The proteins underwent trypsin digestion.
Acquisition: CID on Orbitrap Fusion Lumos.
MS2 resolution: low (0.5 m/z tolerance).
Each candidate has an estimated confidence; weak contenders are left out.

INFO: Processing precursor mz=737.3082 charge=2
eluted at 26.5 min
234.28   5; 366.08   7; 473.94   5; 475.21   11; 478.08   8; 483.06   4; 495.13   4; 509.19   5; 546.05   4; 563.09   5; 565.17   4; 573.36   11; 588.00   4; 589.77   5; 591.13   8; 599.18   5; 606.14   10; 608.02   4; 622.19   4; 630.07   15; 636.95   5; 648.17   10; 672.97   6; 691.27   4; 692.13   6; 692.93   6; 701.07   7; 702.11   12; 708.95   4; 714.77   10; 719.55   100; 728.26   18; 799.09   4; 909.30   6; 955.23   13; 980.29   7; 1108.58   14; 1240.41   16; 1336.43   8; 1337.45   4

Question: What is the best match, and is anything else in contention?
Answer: HC[Nethylmaleimide]QAYFSYDSK
Confidence: 99%
Next best: none

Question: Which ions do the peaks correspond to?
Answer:
* 234.28 = y(2) +SK
* 599.18 = y(5) +SYD
* 909.30 = y(7) +YF
* 980.29 = y(8) +A
* 1108.58 = y(9) +Q
* 1336.43 = y(10) +C[Nethylmaleimide]
* 366.08 = b(2) +HC[Nethylmaleimide]
* 565.17 = b(4) +QA
* 1240.41 = b(9)
* 495.13 = y(4)-NH3
* 1337.45 = y(10) iso1

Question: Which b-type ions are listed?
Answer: b2, b4 and b9.

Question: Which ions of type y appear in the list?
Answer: y2, y5, y7, y8, y9 and y10.

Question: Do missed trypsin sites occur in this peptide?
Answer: Missed sites: 0.

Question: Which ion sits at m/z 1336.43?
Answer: mz=1336.43; ion=y(10); description=the last 10 residues (CQAYFSYDSK), charge 1+